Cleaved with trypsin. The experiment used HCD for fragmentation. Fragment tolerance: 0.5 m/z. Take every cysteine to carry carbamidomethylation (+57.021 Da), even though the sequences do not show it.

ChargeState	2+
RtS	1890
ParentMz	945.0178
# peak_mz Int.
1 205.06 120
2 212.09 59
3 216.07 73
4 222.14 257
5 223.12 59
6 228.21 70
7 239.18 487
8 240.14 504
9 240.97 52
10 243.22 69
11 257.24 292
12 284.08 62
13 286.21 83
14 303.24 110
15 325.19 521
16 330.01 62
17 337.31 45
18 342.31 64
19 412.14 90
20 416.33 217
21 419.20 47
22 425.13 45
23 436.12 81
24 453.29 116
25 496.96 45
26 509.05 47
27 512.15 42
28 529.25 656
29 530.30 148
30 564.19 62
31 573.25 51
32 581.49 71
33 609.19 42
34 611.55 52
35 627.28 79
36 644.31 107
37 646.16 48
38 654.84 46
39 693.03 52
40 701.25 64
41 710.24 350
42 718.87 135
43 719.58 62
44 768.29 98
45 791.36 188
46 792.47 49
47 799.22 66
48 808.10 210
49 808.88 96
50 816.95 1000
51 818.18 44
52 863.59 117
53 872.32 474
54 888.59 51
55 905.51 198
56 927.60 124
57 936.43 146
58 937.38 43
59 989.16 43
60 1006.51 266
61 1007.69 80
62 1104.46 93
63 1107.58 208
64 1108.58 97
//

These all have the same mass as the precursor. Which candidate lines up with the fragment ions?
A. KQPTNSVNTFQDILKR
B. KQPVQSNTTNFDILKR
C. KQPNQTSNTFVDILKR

Choice B (KQPVQSNTTNFDILKR). Number of matched b and y ions: 7 for A, 16 for B and 7 for C.

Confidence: confident, 99%
Annotation: 239.18 b2-H2O; 240.14 b2-NH3; 257.24 b2; 286.21 y2-NH3; 303.24 y2; 337.31 b3-NH3; 416.33 y3; 436.12 b4-NH3; 453.29 b4; 529.25 y4; 530.30 y4 iso1; 627.28 y5-NH3; 644.31 y5; 654.84 y11^2; 718.87 y12^2; 791.36 y6; 792.47 y6 iso1; 808.10 y14-H2O^2; 816.95 y14^2; 905.51 y7; 1006.51 y8; 1007.69 y8 iso1; 1107.58 y9; 1108.58 y9 iso1